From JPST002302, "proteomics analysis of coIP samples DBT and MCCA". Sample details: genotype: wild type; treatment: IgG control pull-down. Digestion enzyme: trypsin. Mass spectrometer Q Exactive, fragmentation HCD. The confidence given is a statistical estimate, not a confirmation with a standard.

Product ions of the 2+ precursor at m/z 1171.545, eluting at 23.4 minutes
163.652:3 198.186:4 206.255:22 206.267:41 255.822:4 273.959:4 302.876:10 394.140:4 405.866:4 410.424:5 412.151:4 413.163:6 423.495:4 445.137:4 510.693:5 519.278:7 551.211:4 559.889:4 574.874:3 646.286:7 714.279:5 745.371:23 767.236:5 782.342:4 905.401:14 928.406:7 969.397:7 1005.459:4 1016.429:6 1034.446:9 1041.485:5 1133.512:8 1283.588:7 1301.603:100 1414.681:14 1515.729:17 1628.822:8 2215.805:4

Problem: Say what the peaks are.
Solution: y5 (519.278); y7 +PE (745.371); y8 +C[Carbamidomethyl] (905.401); y9 +E (1034.446); y10 +V (1133.512); y12 +PA (1301.603); y13 +L (1414.681); y14 +T (1515.729); y15 +L (1628.822); b3 +YTM[Oxidation] (412.151); b6 +SSQ (714.279); b8 +LT (928.406); b9 +L (1041.485); y9-H2O (1016.429); y12-H2O (1283.588); b3-H2O (394.140); int. PEGE (413.163)

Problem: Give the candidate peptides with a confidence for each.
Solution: YTM[Oxidation]SSQLTLPAVEC[Carbamidomethyl]PEGESVK [firm]

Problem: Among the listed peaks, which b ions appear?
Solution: b3, b6, b8 and b9.

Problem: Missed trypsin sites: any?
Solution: Missed cleavages: none.

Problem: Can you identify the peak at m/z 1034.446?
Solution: Peak at m/z 1034.446, assigned y9: the last 9 residues (ECPEGESVK), charge 1+.